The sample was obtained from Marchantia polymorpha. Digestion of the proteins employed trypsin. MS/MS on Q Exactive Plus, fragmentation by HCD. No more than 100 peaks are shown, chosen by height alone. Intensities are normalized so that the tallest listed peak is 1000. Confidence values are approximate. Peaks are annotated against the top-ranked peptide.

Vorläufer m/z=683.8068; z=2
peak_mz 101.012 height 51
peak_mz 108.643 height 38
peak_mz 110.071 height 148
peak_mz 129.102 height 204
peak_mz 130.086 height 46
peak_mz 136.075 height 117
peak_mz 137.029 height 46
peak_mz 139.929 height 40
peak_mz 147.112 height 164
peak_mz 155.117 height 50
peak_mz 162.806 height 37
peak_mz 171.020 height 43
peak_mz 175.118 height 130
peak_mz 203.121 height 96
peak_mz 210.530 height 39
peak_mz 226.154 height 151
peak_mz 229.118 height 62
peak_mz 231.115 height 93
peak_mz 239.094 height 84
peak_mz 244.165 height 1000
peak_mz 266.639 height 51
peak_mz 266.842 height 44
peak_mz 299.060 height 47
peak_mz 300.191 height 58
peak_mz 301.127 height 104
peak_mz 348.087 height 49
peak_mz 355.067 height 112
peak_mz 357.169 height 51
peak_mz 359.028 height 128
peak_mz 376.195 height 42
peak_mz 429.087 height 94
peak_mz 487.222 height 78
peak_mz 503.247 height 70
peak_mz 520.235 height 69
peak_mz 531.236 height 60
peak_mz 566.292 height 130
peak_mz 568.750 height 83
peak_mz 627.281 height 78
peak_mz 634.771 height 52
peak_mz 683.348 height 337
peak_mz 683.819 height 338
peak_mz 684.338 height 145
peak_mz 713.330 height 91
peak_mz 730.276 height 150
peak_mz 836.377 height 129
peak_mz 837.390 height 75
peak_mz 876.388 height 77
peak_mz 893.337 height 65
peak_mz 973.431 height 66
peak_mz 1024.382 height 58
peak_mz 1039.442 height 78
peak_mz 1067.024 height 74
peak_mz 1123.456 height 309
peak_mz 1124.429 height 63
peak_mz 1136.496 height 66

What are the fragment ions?
y1 +K 147.112, y2 +P 244.165, y7 836.377, y8 +H 973.431, y8^2 487.222, y9 +Y 1136.496, y9^2 568.750, b2 +VM 231.115, b4 +YH 531.236, b9 1123.456, y1-H2O 129.102, y1-NH3 130.086, y2-H2O 226.154, a2 203.121, int YH 301.127, Imm-H 110.071, Imm-Y 136.075

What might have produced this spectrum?
VMYHSENFDPK
Est. probability: 99%